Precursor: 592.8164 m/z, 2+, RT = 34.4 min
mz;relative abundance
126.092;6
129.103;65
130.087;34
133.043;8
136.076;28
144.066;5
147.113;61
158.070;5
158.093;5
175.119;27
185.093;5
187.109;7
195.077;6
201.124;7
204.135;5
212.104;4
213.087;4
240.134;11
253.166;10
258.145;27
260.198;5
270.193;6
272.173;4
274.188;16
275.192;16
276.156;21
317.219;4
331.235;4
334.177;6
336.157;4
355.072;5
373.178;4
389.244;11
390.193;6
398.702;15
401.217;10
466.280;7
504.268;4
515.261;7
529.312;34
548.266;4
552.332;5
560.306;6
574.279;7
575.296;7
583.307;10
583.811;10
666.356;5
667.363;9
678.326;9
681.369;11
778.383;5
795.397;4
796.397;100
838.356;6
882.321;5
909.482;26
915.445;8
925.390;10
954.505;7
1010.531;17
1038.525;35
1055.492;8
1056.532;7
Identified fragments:
* 147.113 = y1
* 276.156 = y2
* 389.244 = y3
* 504.268 = y4
* 915.445 = y8
* 270.193 = b2
* 552.332 = b5
* 681.369 = b6
* 796.397 = b7
* 398.702 = b7(2+)
* 909.482 = b8
* 1038.525 = b9
* 129.103 = y1-H2O
* 130.087 = y1-NH3
* 258.145 = y2-H2O
* 253.166 = b2-NH3
* 778.383 = b7-H2O
* 390.193 = b7-NH3(2+)
* 1010.531 = a9
* 583.811 = parent-H2O(2+)
Suggested sequence: LRGPQEDIEK
Assignment confidence: confident
Modifications: none; Calculated mass: 1183.6197 Da; Error: -1.2 ppm; Backbone bonds with an ion: 6 of 9; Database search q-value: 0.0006; Protein match: K Homology domain-containing protein (A0A8R2QUL6); Position in protein: 550-559

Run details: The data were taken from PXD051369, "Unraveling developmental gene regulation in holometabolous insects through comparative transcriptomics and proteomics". The origin of the sample is Bombyx mori. Conditions of this sample: material: whole animal; time: pupa, day 3 post-pupation; stage: pupa. Proteins were proteolysed with trypsin. The peptide ions were fragmented by HCD; the mass spectrometer was Orbitrap Exploris 480.